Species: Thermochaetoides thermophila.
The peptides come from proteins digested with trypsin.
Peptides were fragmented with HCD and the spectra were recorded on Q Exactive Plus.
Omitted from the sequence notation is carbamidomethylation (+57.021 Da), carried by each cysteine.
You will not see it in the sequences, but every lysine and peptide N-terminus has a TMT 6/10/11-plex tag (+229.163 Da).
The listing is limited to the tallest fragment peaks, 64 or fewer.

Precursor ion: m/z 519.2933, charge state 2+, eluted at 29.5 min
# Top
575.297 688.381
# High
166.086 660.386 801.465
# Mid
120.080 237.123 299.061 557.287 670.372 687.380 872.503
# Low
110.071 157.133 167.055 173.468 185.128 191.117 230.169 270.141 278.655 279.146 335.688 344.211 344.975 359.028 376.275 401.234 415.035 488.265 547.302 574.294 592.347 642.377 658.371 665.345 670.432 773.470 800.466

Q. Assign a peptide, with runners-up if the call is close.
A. NGSSIIAF
Conf.: high, 99%

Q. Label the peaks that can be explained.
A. 688.381: b(5)+, 575.297: b(4)+, 166.086: y(1)+, 801.465: b(6)+, 660.386: a(5)+, 237.123: y(2)+, 557.287: b(4)-H2O+, 120.080: imm. F, 670.372: b(5)-H2O+, 872.503: b(7)+, 773.470: a(6)+, 488.265: b(3)+, 547.302: a(4)+, 185.128: int IA, 230.169: whole tag, 157.133: int IA-CO, 344.211: b(1)+, 401.234: b(2)+